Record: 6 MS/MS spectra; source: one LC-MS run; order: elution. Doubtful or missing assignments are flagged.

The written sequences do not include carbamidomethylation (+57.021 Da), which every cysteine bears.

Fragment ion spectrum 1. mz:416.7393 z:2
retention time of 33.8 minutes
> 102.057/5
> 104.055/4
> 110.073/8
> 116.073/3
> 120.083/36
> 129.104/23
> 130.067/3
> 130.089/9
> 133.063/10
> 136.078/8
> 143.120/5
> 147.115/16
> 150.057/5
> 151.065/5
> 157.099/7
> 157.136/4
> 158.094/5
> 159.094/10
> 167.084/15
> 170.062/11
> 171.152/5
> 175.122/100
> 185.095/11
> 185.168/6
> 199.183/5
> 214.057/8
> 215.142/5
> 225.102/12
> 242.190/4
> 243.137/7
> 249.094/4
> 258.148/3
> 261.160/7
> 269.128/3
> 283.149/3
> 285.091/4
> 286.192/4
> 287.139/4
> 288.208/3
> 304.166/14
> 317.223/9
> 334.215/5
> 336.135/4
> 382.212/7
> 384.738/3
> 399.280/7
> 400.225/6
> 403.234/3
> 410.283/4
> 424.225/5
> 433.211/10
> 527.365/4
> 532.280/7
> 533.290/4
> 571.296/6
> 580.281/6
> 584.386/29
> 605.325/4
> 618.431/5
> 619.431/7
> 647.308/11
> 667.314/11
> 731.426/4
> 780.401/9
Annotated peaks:
147.115 y1
317.223 y3
527.365 y5
584.386 y6
731.426 y7
249.094 b2
129.104 y1-H2O
130.089 y1-NH3
242.190 y2-H2O
185.095 b2-CH4SO
384.738 p-CH4SO++
104.055 imm. M
Top candidate: TM(ox)GPIGLK
Confidence: very likely, 90%
Chemical formula: C36H65N9O11S; Precursor mass error: +13.9 ppm; Intensity explained: 20%; Taxon: Brochothrix thermosphacta; Precursor neutral mass: 831.464 Da; Residues the ladder does not order: P4-I5, G6-L7

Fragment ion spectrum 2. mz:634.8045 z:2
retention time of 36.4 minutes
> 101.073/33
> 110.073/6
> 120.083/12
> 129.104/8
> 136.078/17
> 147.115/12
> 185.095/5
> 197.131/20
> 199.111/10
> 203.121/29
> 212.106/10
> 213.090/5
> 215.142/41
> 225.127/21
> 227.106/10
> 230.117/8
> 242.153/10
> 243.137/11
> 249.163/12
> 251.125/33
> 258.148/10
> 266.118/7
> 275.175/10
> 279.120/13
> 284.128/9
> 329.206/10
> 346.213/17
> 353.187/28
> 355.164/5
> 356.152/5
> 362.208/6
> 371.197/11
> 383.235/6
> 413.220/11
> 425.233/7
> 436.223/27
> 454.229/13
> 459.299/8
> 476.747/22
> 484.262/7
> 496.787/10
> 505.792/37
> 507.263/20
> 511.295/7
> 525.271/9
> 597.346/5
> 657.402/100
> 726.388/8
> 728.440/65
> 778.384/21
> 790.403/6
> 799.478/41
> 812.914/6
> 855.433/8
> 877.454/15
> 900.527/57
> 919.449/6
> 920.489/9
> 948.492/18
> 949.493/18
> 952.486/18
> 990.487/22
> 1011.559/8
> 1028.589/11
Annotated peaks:
147.115 y1
362.208 y3
790.403 y7
919.449 y8
990.487 y9
279.120 b2
129.104 y1-H2O
251.125 a2
101.073 imm. Q
120.083 imm. F
Top candidate: FMAEDEAIQSK
Confidence: very likely, 85%
Chemical formula: C54H85N13O20S; Precursor mass error: +15.0 ppm; Intensity explained: 14%; Taxon: Brochothrix thermosphacta; Precursor neutral mass: 1267.594 Da; Residues the ladder does not order: F1-M2, D5-I8, Q9-S10
Probably co-isolated: YITRDEVAPEELAHEK, charge 3, m/z 634.00; its peaks: y3 413.220, y5 597.346, y6 726.388, b6 778.384, y7 855.433, b7 877.454, b8 948.492, y8 952.486

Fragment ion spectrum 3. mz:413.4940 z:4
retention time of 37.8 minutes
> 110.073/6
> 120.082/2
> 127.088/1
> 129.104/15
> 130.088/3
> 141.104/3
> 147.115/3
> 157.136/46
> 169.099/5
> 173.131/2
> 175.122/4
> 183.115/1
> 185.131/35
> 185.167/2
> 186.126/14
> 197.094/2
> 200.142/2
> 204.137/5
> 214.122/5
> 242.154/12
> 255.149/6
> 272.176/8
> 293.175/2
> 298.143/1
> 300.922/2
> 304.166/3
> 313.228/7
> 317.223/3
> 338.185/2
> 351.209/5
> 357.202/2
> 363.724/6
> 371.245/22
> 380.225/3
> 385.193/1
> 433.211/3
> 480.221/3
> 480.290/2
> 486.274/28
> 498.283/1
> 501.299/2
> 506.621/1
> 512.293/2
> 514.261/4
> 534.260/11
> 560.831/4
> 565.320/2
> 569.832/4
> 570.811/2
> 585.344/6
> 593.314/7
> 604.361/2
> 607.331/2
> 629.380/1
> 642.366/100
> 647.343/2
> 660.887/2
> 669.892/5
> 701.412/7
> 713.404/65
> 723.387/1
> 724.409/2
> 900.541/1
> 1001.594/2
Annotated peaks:
147.115 y1
204.137 y2
317.223 y3
604.361 y6
701.412 y7
351.209 y7++
900.541 y9
1001.594 y10
501.299 y10++
569.832 y11++
380.225 y11+++
669.892 y13++
214.122 b2
129.104 y1-H2O
130.088 y1-NH3
560.831 y11-H2O++
660.887 y13-H2O++
197.094 b2-NH3
186.126 a2
110.073 imm. H
Top candidate: VNVSIHTAKPGMVIGK
Confidence: very likely, 90%
Chemical formula: C73H127N21O20S; Precursor mass error: +11.0 ppm; Intensity explained: 18%; Taxon: Brochothrix thermosphacta; Precursor neutral mass: 1649.947 Da; Residues the ladder does not order: V1-N2, S4-I5, A8-K9, G11-V13
Probably co-isolated: IAGVDVPR, charge 2, m/z 413.75; its peaks: y1 175.122, b2 185.131, b3 242.154, y2 272.176, y3 371.245, y4 486.274, y5 585.344, y6 642.366, y7 713.404

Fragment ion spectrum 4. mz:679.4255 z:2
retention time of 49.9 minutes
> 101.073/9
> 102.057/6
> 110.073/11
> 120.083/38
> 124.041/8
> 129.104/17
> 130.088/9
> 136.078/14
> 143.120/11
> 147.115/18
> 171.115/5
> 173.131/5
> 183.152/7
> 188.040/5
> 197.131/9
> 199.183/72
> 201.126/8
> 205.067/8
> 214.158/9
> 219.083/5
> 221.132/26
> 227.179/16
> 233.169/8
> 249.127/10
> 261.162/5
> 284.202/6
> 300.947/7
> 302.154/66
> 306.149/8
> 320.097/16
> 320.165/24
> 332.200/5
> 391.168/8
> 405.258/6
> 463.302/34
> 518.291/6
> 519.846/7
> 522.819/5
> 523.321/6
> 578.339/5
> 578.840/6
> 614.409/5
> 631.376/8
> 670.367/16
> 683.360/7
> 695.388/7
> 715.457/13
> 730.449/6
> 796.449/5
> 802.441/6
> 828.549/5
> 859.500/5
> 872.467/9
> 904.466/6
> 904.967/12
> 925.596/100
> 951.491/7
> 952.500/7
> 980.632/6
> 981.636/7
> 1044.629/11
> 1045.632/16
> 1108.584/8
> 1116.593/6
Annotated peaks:
614.409 y5
715.457 y6
828.549 y7
925.596 y8
463.302 y8++
519.846 y9++
320.165 b3
302.154 b3-H2O
120.083 imm. F
Top candidate: ATFLPITTIKPR
Confidence: very likely, 90%
Chemical formula: C64H108N16O16; Precursor mass error: +17.3 ppm; Intensity explained: 35%; Precursor neutral mass: 1356.836 Da; Residues the ladder does not order: A1-F3, T8-R12

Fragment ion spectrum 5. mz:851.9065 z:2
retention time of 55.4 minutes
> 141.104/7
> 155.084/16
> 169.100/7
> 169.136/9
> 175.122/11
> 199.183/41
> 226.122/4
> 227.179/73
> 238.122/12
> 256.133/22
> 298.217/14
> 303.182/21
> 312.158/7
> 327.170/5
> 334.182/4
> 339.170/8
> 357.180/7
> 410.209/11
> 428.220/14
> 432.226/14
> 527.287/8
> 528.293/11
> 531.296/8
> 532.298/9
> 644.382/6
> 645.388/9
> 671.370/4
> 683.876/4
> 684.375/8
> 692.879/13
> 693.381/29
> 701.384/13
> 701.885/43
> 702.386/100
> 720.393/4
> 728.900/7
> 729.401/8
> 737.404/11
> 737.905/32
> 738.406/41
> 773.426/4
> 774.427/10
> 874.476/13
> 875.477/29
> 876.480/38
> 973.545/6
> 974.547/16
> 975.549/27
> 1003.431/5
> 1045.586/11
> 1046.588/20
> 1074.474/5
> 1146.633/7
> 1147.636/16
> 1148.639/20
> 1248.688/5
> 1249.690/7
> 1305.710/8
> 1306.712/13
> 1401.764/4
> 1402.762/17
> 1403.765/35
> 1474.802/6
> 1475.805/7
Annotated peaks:
1003.431 y9
1074.474 y10
Top candidate: LGPVDFAM(ox)YAESMGAK
Confidence: toss-up, 40%
Other candidates: LGPVDFAMYAESM(ox)GAK - long shot, 15%
Precursor neutral mass: 1701.798 Da

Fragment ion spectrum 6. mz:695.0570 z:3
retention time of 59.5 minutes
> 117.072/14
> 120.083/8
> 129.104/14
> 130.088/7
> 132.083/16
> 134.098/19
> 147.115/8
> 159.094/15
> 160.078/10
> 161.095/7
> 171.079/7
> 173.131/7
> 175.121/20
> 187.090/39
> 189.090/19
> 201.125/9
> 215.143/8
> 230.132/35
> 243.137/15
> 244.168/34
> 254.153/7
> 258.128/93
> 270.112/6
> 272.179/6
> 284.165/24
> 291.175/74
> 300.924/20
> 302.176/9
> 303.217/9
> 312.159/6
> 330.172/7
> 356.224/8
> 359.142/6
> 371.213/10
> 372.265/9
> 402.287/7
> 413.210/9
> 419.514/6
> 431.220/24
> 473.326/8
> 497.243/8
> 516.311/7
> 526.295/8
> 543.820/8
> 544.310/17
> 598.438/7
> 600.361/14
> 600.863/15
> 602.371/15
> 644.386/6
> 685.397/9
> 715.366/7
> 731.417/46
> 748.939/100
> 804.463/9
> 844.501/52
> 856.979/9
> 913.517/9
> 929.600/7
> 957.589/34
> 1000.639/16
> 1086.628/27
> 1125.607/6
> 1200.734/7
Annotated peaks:
147.115 y1
244.168 y2
372.265 y3
598.438 y5
929.600 y8
1000.639 y9
748.939 y14++
856.979 y16++
913.517 y17++
258.128 b2
371.213 b3
129.104 y1-H2O
130.088 y1-NH3
804.463 y15-H2O++
230.132 a2
270.112 internal-PGD
312.159 internal-LSE-H2O
330.172 internal-LSE
497.243 internal-PGDNI
159.094 imm. W
Top candidate: AWLSEPGDNIAMSLILKPK
Confidence: near certain, 99%
Chemical formula: C95H155N23O27S; Precursor mass error: +14.8 ppm; Intensity explained: 37%; Taxon: Brochothrix thermosphacta; Precursor neutral mass: 2082.149 Da; Residues the ladder does not order: A1-W2, S4-E5, P6-I10, M12-L14

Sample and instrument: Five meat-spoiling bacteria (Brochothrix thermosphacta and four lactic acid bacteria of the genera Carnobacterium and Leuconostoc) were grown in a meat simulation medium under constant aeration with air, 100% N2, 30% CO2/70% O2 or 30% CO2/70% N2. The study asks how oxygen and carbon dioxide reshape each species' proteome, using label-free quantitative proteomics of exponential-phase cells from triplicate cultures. Recorded for this sample: material: bacterial cells; medium: meat simulation medium; time: exponential growth phase. Enzyme: trypsin. MS instrument: Q Exactive HF-X | fragmentation: HCD.